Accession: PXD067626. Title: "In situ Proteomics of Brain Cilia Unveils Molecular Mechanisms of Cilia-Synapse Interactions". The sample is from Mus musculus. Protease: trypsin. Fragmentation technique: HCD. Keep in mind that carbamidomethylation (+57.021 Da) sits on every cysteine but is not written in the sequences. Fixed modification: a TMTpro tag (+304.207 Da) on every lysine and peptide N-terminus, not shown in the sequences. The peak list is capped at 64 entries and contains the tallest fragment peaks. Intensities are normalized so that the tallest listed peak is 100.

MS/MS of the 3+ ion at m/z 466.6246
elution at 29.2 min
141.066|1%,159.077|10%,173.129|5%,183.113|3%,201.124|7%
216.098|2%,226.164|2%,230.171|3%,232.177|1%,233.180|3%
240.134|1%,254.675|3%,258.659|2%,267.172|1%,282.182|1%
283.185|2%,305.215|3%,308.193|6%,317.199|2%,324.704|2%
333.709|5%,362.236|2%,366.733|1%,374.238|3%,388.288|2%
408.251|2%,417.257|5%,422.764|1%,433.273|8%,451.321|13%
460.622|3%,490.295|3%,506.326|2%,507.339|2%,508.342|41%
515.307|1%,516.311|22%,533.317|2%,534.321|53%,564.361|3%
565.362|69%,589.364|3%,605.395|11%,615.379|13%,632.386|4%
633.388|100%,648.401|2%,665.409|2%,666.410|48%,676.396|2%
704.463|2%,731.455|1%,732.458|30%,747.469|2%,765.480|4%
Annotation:
451.321  y1
226.164  y1^2+
508.342  y2
254.675  y2^2+
565.362  y3
283.185  y3^2+
666.410  y4
333.709  y4^2+
765.480  y5
362.236  b1
433.273  b2
534.321  b3
633.388  b4
732.458  b5
648.401  y4-18
324.704  y4-18^2+
747.469  y5-18
374.238  y5-18^2+
516.311  b3-18
615.379  b4-18
506.326  a3
605.395  a4
704.463  a5
460.622  precursor-18^3+
141.066  TG-18 internal
159.077  TG internal
173.129  TV-28 internal
183.113  TV-18 internal
201.124  TV internal
216.098  TGG internal
305.215  whole tag
Proposed sequence: GATVVTGGK
Estimated confidence: 0.99
Alternative assignments: n/a
Molecular formula: C49[13C]14H110N12[15N]4O18 | Mass error: -1.1 ppm | Share of listed intensity explained: 90% | Cleavages seen: 8 of 8 | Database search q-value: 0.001 | Neutral mass: 1396.852 Da | Order taken from the database: none